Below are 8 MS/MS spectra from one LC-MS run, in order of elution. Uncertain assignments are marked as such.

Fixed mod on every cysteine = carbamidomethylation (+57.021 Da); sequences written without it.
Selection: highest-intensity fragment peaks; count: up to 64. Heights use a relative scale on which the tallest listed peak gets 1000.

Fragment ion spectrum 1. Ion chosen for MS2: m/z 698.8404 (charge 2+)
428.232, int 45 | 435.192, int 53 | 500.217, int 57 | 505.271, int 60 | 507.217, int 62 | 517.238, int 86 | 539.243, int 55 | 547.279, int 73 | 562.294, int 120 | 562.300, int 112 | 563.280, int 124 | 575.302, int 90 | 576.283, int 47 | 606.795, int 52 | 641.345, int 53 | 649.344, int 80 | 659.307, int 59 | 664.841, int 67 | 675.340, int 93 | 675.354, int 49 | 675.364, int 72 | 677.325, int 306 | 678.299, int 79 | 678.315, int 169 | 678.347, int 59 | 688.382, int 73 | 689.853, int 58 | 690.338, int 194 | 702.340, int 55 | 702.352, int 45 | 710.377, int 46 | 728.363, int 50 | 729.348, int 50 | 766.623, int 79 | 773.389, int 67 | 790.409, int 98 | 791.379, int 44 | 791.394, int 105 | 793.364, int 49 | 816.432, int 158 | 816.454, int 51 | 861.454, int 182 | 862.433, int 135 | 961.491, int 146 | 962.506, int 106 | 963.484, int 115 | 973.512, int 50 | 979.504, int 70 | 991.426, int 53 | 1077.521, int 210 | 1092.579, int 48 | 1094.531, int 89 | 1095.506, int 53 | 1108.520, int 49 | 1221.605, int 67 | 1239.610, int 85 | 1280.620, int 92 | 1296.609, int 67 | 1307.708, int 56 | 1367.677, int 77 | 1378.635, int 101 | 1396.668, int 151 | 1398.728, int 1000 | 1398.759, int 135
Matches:
  VGYNTAIN[Deamidated]GPFN[Deamidated]K (0.50)
  VGYN[Deamidated]TAIN[Deamidated]GPFNK (0.40)
Too few site-determining ions to place the modification firmly.
Ions assigned for the leading candidate:
428.232, int 45 n/a | 435.192, int 53 n/a | 500.217, int 57 n/a | 505.271, int 60 n/a | 507.217, int 62 n/a | 517.238, int 86 b(5)-H2O | 539.243, int 55 n/a | 547.279, int 73 n/a | 562.294, int 120 n/a | 562.300, int 112 n/a | 563.280, int 124 y(5) | 575.302, int 90 n/a | 576.283, int 47 n/a | 606.795, int 52 n/a | 641.345, int 53 n/a | 649.344, int 80 n/a | 659.307, int 59 n/a | 664.841, int 67 n/a | 675.340, int 93 n/a | 675.354, int 49 n/a | 675.364, int 72 n/a | 677.325, int 306 n/a | 678.299, int 79 n/a | 678.315, int 169 y(6) | 678.347, int 59 n/a | 688.382, int 73 n/a | 689.853, int 58 n/a | 690.338, int 194 precursor-NH3 2+ | 702.340, int 55 b(7)-NH3 | 702.352, int 45 n/a | 710.377, int 46 n/a | 728.363, int 50 n/a | 729.348, int 50 n/a | 766.623, int 79 n/a | 773.389, int 67 n/a | 790.409, int 98 n/a | 791.379, int 44 n/a | 791.394, int 105 y(7) | 793.364, int 49 n/a | 816.432, int 158 n/a | 816.454, int 51 n/a | 861.454, int 182 n/a | 862.433, int 135 y(8) | 961.491, int 146 n/a | 962.506, int 106 n/a | 963.484, int 115 y(9) | 973.512, int 50 n/a | 979.504, int 70 n/a | 991.426, int 53 n/a | 1077.521, int 210 y(10) | 1092.579, int 48 n/a | 1094.531, int 89 n/a | 1095.506, int 53 n/a | 1108.520, int 49 n/a | 1221.605, int 67 n/a | 1239.610, int 85 n/a | 1280.620, int 92 n/a | 1296.609, int 67 n/a | 1307.708, int 56 n/a | 1367.677, int 77 n/a | 1378.635, int 101 n/a | 1396.668, int 151 precursor | 1398.728, int 1000 n/a | 1398.759, int 135 n/a

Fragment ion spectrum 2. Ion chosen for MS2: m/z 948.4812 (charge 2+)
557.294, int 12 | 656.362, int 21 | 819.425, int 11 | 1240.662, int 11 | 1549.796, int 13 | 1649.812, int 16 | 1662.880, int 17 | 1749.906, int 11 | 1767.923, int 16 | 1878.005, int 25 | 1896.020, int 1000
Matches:
  FVAGVTDVSKEMGGIQ[Deamidated]EK (0.20)
  FVAGVTDVSKEMGGIQEK picked at isotope +1 (0.15)
  anything else (0.65)
Deamidation and a 13C precursor both add about 1 Da.
Ions assigned for the leading candidate:
557.294, int 12 y(5)-H2O | 656.362, int 21 n/a | 819.425, int 11 n/a | 1240.662, int 11 n/a | 1549.796, int 13 n/a | 1649.812, int 16 y(16) | 1662.880, int 17 n/a | 1749.906, int 11 n/a | 1767.923, int 16 n/a | 1878.005, int 25 n/a | 1896.020, int 1000 n/a

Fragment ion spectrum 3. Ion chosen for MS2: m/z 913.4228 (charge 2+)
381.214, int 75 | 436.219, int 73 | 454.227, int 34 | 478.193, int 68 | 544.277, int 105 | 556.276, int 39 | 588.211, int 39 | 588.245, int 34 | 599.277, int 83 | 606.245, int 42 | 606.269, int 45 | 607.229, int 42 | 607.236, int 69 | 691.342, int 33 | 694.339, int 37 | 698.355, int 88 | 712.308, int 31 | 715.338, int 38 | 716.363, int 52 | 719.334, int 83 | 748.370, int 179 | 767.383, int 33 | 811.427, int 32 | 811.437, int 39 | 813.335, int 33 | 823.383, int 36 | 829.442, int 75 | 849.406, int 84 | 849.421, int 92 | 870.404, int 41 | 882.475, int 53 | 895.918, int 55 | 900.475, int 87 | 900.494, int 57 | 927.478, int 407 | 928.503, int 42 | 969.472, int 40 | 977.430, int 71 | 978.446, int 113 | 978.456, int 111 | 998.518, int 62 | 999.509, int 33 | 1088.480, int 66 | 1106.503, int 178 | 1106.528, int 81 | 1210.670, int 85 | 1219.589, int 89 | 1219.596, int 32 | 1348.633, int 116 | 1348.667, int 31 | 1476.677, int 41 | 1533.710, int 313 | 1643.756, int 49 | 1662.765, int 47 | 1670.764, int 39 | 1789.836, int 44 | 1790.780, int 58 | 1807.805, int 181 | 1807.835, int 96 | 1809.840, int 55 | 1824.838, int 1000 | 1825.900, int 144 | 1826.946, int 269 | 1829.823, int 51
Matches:
  YQ[Deamidated]GQELQETGFYSFK (0.80)
  YQGQELQETGFYSFK picked at isotope +1 (0.15)
Deamidation and a 13C precursor both add about 1 Da.
Ions assigned for the leading candidate:
381.214, int 75 y(3) | 436.219, int 73 n/a | 454.227, int 34 n/a | 478.193, int 68 b(4) | 544.277, int 105 y(4) | 556.276, int 39 n/a | 588.211, int 39 n/a | 588.245, int 34 n/a | 599.277, int 83 n/a | 606.245, int 42 n/a | 606.269, int 45 n/a | 607.229, int 42 n/a | 607.236, int 69 b(5) | 691.342, int 33 y(5) | 694.339, int 37 n/a | 698.355, int 88 n/a | 712.308, int 31 n/a | 715.338, int 38 n/a | 716.363, int 52 n/a | 719.334, int 83 n/a | 748.370, int 179 y(6) | 767.383, int 33 n/a | 811.427, int 32 n/a | 811.437, int 39 n/a | 813.335, int 33 n/a | 823.383, int 36 y(14)-NH3 2+ | 829.442, int 75 n/a | 849.406, int 84 n/a | 849.421, int 92 y(7) | 870.404, int 41 n/a | 882.475, int 53 n/a | 895.918, int 55 n/a | 900.475, int 87 n/a | 900.494, int 57 n/a | 927.478, int 407 n/a | 928.503, int 42 n/a | 969.472, int 40 n/a | 977.430, int 71 b(8) | 978.446, int 113 n/a | 978.456, int 111 y(8) | 998.518, int 62 n/a | 999.509, int 33 n/a | 1088.480, int 66 n/a | 1106.503, int 178 y(9) | 1106.528, int 81 n/a | 1210.670, int 85 n/a | 1219.589, int 89 n/a | 1219.596, int 32 y(10) | 1348.633, int 116 y(11) | 1348.667, int 31 n/a | 1476.677, int 41 y(12) | 1533.710, int 313 y(13) | 1643.756, int 49 n/a | 1662.765, int 47 y(14) | 1670.764, int 39 n/a | 1789.836, int 44 n/a | 1790.780, int 58 n/a | 1807.805, int 181 n/a | 1807.835, int 96 n/a | 1809.840, int 55 n/a | 1824.838, int 1000 n/a | 1825.900, int 144 n/a | 1826.946, int 269 n/a | 1829.823, int 51 n/a

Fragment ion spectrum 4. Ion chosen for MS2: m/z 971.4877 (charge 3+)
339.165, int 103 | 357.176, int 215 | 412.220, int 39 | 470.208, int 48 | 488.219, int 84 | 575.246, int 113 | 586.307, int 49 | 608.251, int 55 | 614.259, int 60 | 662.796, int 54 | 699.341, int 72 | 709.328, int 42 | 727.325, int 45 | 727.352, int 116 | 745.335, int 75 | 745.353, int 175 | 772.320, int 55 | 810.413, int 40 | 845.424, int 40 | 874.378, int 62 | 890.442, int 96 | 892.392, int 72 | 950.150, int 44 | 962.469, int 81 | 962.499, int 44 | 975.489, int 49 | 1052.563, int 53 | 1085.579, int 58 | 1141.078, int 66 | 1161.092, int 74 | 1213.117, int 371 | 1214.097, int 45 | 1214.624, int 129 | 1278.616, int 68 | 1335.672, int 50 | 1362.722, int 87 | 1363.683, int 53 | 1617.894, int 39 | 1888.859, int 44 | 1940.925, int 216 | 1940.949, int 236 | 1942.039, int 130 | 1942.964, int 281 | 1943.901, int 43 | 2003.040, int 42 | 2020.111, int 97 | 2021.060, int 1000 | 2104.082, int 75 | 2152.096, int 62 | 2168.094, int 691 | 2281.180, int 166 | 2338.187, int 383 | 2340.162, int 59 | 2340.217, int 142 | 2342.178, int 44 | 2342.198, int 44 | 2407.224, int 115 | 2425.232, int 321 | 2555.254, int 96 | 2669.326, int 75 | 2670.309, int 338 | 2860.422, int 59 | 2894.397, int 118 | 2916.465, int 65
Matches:
  EINMSGIM[Oxidation]PGN[Deamidated]YIISVETQTQTVNKK (0.55)
  EINMSGIM[Oxidation]PGNYIISVETQ[Deamidated]TQTVNKK (0.10)
  EINMSGIM[Oxidation]PGNYIISVETQTQ[Deamidated]TVNKK (0.10)
  EINMSGIM[Oxidation]PGNYIISVETQTQTVN[Deamidated]KK (0.10)
  anything else (0.15)
Too few site-determining ions to place the modification firmly.
Taxon: Chryseobacterium nematophagum
Ions assigned for the leading candidate:
339.165, int 103 b(3)-H2O | 357.176, int 215 b(3) | 412.220, int 39 n/a | 470.208, int 48 b(4)-H2O | 488.219, int 84 b(4) | 575.246, int 113 b(5) | 586.307, int 49 n/a | 608.251, int 55 n/a | 614.259, int 60 b(6)-H2O | 662.796, int 54 n/a | 699.341, int 72 n/a | 709.328, int 42 n/a | 727.325, int 45 n/a | 727.352, int 116 b(7)-H2O | 745.335, int 75 n/a | 745.353, int 175 b(7) | 772.320, int 55 n/a | 810.413, int 40 n/a | 845.424, int 40 n/a | 874.378, int 62 b(8)-H2O | 890.442, int 96 n/a | 892.392, int 72 b(8) | 950.150, int 44 precursor-CH4SO 3+ | 962.469, int 81 n/a | 962.499, int 44 y(17) 2+ | 975.489, int 49 n/a | 1052.563, int 53 n/a | 1085.579, int 58 n/a | 1141.078, int 66 y(20) 2+ | 1161.092, int 74 y(21)-NH3 2+ | 1213.117, int 371 y(22) 2+ | 1214.097, int 45 n/a | 1214.624, int 129 n/a | 1278.616, int 68 n/a | 1335.672, int 50 y(24) 2+ | 1362.722, int 87 y(12) | 1363.683, int 53 n/a | 1617.894, int 39 n/a | 1888.859, int 44 n/a | 1940.925, int 216 n/a | 1940.949, int 236 n/a | 1942.039, int 130 n/a | 1942.964, int 281 n/a | 1943.901, int 43 n/a | 2003.040, int 42 y(18)-H2O | 2020.111, int 97 n/a | 2021.060, int 1000 y(18) | 2104.082, int 75 y(19)-CH4SO | 2152.096, int 62 n/a | 2168.094, int 691 y(19) | 2281.180, int 166 y(20) | 2338.187, int 383 y(21) | 2340.162, int 59 n/a | 2340.217, int 142 n/a | 2342.178, int 44 n/a | 2342.198, int 44 n/a | 2407.224, int 115 y(22)-H2O | 2425.232, int 321 y(22) | 2555.254, int 96 n/a | 2669.326, int 75 n/a | 2670.309, int 338 y(24) | 2860.422, int 59 n/a | 2894.397, int 118 n/a | 2916.465, int 65 n/a

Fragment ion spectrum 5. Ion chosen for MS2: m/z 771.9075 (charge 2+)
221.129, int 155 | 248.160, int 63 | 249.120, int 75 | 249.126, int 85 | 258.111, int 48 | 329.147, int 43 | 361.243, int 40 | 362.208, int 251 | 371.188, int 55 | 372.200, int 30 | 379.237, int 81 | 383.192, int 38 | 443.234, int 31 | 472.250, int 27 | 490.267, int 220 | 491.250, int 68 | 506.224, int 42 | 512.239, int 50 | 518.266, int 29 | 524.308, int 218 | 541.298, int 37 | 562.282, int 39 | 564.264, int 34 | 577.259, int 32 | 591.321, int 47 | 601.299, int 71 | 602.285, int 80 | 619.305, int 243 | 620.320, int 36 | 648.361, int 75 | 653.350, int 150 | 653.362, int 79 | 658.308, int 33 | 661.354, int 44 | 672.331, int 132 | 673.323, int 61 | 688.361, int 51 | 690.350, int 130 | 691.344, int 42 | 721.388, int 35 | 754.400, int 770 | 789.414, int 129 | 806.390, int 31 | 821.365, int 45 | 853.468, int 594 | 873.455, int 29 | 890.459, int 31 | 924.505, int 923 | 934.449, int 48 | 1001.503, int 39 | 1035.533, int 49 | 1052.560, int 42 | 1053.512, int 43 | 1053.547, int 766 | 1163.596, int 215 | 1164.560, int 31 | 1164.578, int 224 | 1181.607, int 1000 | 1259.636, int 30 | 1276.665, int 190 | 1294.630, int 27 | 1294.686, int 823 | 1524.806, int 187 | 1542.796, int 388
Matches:
  TFIQQ[Deamidated]AVTEYITK (0.98)
Modified residues: deamidation on Q5
Taxon: Chryseobacterium nematophagum
Ions assigned:
221.129, int 155 a(2) | 248.160, int 63 y(2) | 249.120, int 75 n/a | 249.126, int 85 b(2) | 258.111, int 48 int(QQ[Deamidated]) | 329.147, int 43 int(QQ[Deamidated]A) | 361.243, int 40 y(3) | 362.208, int 251 b(3) | 371.188, int 55 n/a | 372.200, int 30 n/a | 379.237, int 81 n/a | 383.192, int 38 n/a | 443.234, int 31 n/a | 472.250, int 27 b(4)-H2O | 490.267, int 220 b(4) | 491.250, int 68 n/a | 506.224, int 42 n/a | 512.239, int 50 n/a | 518.266, int 29 y(9)-H2O 2+ | 524.308, int 218 y(4) | 541.298, int 37 n/a | 562.282, int 39 n/a | 564.264, int 34 n/a | 577.259, int 32 n/a | 591.321, int 47 n/a | 601.299, int 71 b(5)-H2O | 602.285, int 80 b(5)-NH3 | 619.305, int 243 b(5) | 620.320, int 36 n/a | 648.361, int 75 n/a | 653.350, int 150 y(5) | 653.362, int 79 n/a | 658.308, int 33 n/a | 661.354, int 44 n/a | 672.331, int 132 b(6)-H2O | 673.323, int 61 b(6)-NH3 | 688.361, int 51 n/a | 690.350, int 130 b(6) | 691.344, int 42 n/a | 721.388, int 35 y(12) 2+ | 754.400, int 770 y(6) | 789.414, int 129 b(7) | 806.390, int 31 n/a | 821.365, int 45 n/a | 853.468, int 594 y(7) | 873.455, int 29 n/a | 890.459, int 31 b(8) | 924.505, int 923 y(8) | 934.449, int 48 n/a | 1001.503, int 39 b(9)-H2O | 1035.533, int 49 y(9)-H2O | 1052.560, int 42 n/a | 1053.512, int 43 n/a | 1053.547, int 766 y(9) | 1163.596, int 215 y(10)-H2O | 1164.560, int 31 b(10)-H2O | 1164.578, int 224 y(10)-NH3 | 1181.607, int 1000 y(10) | 1259.636, int 30 n/a | 1276.665, int 190 y(11)-H2O | 1294.630, int 27 n/a | 1294.686, int 823 y(11) | 1524.806, int 187 n/a | 1542.796, int 388 n/a

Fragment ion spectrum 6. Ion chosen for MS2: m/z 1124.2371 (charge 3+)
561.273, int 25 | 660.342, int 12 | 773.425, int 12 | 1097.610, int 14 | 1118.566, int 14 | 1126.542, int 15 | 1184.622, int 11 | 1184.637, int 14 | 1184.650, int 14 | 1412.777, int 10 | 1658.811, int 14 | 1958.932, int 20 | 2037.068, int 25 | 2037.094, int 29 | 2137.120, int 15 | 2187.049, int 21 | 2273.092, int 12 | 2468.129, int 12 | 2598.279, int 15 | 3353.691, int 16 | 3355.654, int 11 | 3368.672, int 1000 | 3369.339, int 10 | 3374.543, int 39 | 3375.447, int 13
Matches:
  DVLISTGSNSCVTPNISNVQ[Deamidated]VSPNLLVSNANR (0.50)
  DVLISTGSNSCVTPNISN[Deamidated]VQVSPNLLVSNANR (0.20)
  DVLISTGSNSCVTPNISNVQVSPNLLVSNANR picked at isotope +1 (0.15)
  anything else (0.15)
Ions assigned for the leading candidate:
561.273, int 25 y(5) | 660.342, int 12 y(6) | 773.425, int 12 y(7) | 1097.610, int 14 y(10) | 1118.566, int 14 precursor-NH3 3+ | 1126.542, int 15 n/a | 1184.622, int 11 n/a | 1184.637, int 14 y(11) | 1184.650, int 14 n/a | 1412.777, int 10 y(13) | 1658.811, int 14 b(16) | 1958.932, int 20 b(19) | 2037.068, int 25 y(19) | 2037.094, int 29 n/a | 2137.120, int 15 n/a | 2187.049, int 21 b(21) | 2273.092, int 12 n/a | 2468.129, int 12 b(24)-NH3 | 2598.279, int 15 b(25) | 3353.691, int 16 n/a | 3355.654, int 11 n/a | 3368.672, int 1000 n/a | 3369.339, int 10 n/a | 3374.543, int 39 n/a | 3375.447, int 13 n/a

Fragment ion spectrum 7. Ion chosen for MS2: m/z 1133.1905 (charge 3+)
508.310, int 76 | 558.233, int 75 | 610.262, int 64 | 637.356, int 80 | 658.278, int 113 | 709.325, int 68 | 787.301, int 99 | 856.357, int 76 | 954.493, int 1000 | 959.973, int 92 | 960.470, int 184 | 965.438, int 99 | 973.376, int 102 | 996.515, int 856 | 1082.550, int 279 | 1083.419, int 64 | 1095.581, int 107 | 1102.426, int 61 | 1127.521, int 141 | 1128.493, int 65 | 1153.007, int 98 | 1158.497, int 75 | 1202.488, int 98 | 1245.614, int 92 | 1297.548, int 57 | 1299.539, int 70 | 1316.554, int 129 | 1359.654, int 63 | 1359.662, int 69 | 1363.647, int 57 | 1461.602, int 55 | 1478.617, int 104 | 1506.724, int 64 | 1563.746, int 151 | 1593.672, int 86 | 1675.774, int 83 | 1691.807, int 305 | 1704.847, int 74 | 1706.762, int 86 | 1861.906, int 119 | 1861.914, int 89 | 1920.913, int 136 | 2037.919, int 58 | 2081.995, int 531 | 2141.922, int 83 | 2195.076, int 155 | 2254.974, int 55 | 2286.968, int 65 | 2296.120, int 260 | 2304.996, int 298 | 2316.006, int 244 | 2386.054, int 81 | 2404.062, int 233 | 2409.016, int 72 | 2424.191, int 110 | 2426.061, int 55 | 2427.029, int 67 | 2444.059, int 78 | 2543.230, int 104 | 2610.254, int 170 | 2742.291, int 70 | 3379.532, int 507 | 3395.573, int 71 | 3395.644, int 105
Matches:
  ENQWDNWQ[Deamidated]TLYGGIQGFNYQPGYEYVVK (0.90)
  ENQWDNWQTLYGGIQGFNYQPGYEYVVK picked at isotope +1 (0.05)
Modified residues: deamidation on Q8
Ions assigned for the leading candidate:
508.310, int 76 y(4) | 558.233, int 75 b(4) | 610.262, int 64 n/a | 637.356, int 80 y(5) | 658.278, int 113 n/a | 709.325, int 68 n/a | 787.301, int 99 b(6) | 856.357, int 76 n/a | 954.493, int 1000 y(8) | 959.973, int 92 y(17) 2+ | 960.470, int 184 y(17) 2+ isotope | 965.438, int 99 n/a | 973.376, int 102 b(7) | 996.515, int 856 n/a | 1082.550, int 279 y(9) | 1083.419, int 64 n/a | 1095.581, int 107 n/a | 1102.426, int 61 b(8) | 1127.521, int 141 precursor-NH3 3+ | 1128.493, int 65 n/a | 1153.007, int 98 n/a | 1158.497, int 75 n/a | 1202.488, int 98 n/a | 1245.614, int 92 y(10) | 1297.548, int 57 n/a | 1299.539, int 70 b(10)-NH3 | 1316.554, int 129 b(10) | 1359.654, int 63 n/a | 1359.662, int 69 y(11) | 1363.647, int 57 n/a | 1461.602, int 55 b(11)-H2O | 1478.617, int 104 n/a | 1506.724, int 64 y(12) | 1563.746, int 151 y(13) | 1593.672, int 86 b(13) | 1675.774, int 83 n/a | 1691.807, int 305 y(14) | 1704.847, int 74 n/a | 1706.762, int 86 b(14) | 1861.906, int 119 n/a | 1861.914, int 89 y(16) | 1920.913, int 136 n/a | 2037.919, int 58 n/a | 2081.995, int 531 y(18) | 2141.922, int 83 n/a | 2195.076, int 155 y(19) | 2254.974, int 55 n/a | 2286.968, int 65 n/a | 2296.120, int 260 y(20) | 2304.996, int 298 n/a | 2316.006, int 244 b(19) | 2386.054, int 81 n/a | 2404.062, int 233 n/a | 2409.016, int 72 n/a | 2424.191, int 110 n/a | 2426.061, int 55 b(20)-H2O | 2427.029, int 67 b(20)-NH3 | 2444.059, int 78 b(20) | 2543.230, int 104 n/a | 2610.254, int 170 n/a | 2742.291, int 70 n/a | 3379.532, int 507 n/a | 3395.573, int 71 n/a | 3395.644, int 105 n/a

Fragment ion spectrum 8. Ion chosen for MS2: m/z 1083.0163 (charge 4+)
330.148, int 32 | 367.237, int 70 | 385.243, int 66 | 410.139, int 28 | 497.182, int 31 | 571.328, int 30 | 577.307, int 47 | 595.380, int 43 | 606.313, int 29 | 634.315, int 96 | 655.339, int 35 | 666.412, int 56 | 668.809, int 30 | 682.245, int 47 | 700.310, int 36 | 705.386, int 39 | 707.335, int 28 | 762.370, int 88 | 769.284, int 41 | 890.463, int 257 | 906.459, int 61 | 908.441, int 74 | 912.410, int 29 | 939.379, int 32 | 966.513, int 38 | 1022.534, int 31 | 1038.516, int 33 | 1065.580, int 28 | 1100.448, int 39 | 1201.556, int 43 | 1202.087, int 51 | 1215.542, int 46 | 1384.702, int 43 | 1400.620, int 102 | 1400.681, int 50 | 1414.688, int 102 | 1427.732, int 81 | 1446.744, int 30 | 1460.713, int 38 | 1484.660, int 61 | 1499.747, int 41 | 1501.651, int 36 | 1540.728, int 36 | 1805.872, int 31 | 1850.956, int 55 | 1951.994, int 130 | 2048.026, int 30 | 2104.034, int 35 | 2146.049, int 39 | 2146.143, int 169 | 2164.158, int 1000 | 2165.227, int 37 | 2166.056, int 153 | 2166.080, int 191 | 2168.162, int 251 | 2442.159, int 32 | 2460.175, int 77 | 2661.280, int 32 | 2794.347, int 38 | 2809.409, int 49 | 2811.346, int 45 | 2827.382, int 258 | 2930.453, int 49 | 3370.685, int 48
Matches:
  M[Oxidation]DFSNASLGYLNATPAVTGPVDLN[Deamidated]FTNTNYTIFQGTNNTK (0.45)
  M[Oxidation]DFSNASLGYLNATPAVTGPVDLNFTN[Deamidated]TNYTIFQGTNNTK (0.35)
  anything else (0.20)
Too few site-determining ions to place the modification firmly.
Ions assigned for the leading candidate:
330.148, int 32 n/a | 367.237, int 70 n/a | 385.243, int 66 n/a | 410.139, int 28 b(3) | 497.182, int 31 n/a | 571.328, int 30 n/a | 577.307, int 47 n/a | 595.380, int 43 n/a | 606.313, int 29 n/a | 634.315, int 96 y(6) | 655.339, int 35 n/a | 666.412, int 56 n/a | 668.809, int 30 n/a | 682.245, int 47 b(6) | 700.310, int 36 n/a | 705.386, int 39 n/a | 707.335, int 28 n/a | 762.370, int 88 y(7) | 769.284, int 41 b(7) | 890.463, int 257 n/a | 906.459, int 61 n/a | 908.441, int 74 n/a | 912.410, int 29 n/a | 939.379, int 32 b(9) | 966.513, int 38 n/a | 1022.534, int 31 y(9) | 1038.516, int 33 n/a | 1065.580, int 28 n/a | 1100.448, int 39 n/a | 1201.556, int 43 n/a | 1202.087, int 51 y(21) 2+ | 1215.542, int 46 b(11) | 1384.702, int 43 n/a | 1400.620, int 102 b(13) | 1400.681, int 50 y(12) | 1414.688, int 102 y(26) 2+ | 1427.732, int 81 n/a | 1446.744, int 30 n/a | 1460.713, int 38 n/a | 1484.660, int 61 b(14)-NH3 | 1499.747, int 41 n/a | 1501.651, int 36 b(14) | 1540.728, int 36 n/a | 1805.872, int 31 b(18)-CH4SO | 1850.956, int 55 n/a | 1951.994, int 130 n/a | 2048.026, int 30 n/a | 2104.034, int 35 n/a | 2146.049, int 39 n/a | 2146.143, int 169 n/a | 2164.158, int 1000 n/a | 2165.227, int 37 n/a | 2166.056, int 153 n/a | 2166.080, int 191 n/a | 2168.162, int 251 n/a | 2442.159, int 32 y(22)-H2O | 2460.175, int 77 y(22) | 2661.280, int 32 n/a | 2794.347, int 38 n/a | 2809.409, int 49 n/a | 2811.346, int 45 y(26)-NH3 | 2827.382, int 258 n/a | 2930.453, int 49 n/a | 3370.685, int 48 n/a

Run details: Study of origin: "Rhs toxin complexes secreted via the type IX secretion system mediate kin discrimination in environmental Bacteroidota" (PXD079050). Taxon: Chryseobacterium nematophagum. Protease used: trypsin. The instrument was timsTOF HT.